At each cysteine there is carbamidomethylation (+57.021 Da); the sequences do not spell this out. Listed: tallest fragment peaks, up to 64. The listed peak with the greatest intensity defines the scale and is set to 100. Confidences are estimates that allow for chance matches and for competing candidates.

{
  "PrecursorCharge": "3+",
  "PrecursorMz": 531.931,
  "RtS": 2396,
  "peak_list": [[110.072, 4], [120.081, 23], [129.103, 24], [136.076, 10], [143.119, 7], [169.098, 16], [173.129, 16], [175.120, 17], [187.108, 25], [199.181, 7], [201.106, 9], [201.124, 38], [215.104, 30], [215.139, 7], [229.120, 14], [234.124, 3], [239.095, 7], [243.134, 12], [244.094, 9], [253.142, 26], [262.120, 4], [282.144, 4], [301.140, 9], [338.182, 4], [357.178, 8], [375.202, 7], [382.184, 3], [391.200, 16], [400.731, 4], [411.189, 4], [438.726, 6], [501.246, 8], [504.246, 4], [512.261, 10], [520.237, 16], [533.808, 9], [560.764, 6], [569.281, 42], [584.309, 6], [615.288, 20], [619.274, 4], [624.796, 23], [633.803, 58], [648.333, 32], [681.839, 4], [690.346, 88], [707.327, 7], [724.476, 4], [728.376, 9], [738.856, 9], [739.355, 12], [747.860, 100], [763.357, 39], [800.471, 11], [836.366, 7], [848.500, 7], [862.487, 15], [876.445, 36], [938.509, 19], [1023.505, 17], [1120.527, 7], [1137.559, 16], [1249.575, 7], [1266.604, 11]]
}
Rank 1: VDIENFLDKESER (0.99)
Modified residues: none | Chemical formula: C68H108N18O26 | Theoretical neutral mass: 1592.7682 Da | Explained intensity: 72% | Bond coverage: 10 of 12 | Measured neutral mass: 1592.771 Da
Explained peaks: 175.120 (y1), 520.237 (y4), 648.333 (y5), 763.357 (y6), 382.184 (y6^2+), 876.445 (y7), 438.726 (y7^2+), 1023.505 (y8), 512.261 (y8^2+), 1137.559 (y9), 569.281 (y9^2+), 1266.604 (y10), 633.803 (y10^2+), 690.346 (y11^2+), 747.860 (y12^2+), 215.104 (b2), 1120.527 (y9-NH3), 560.764 (y9-NH3^2+), 1249.575 (y10-NH3), 624.796 (y10-H2O^2+), 681.839 (y11-NH3^2+), 738.856 (y12-H2O^2+), 187.108 (a2), 201.124 (int DI-CO), 215.139 (int IE-CO), 229.120 (int DI), 234.124 (int NF-CO), 243.134 (int IE), 244.094 (int EN), 262.120 (int NF), 357.178 (int IEN), 375.202 (int NFL), 504.246 (int IENF), 120.081 (immonium F), 739.355 (y12-H2O^2+ isotope)

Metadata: Sample: Homo sapiens. MS2 fragmentation method: HCD.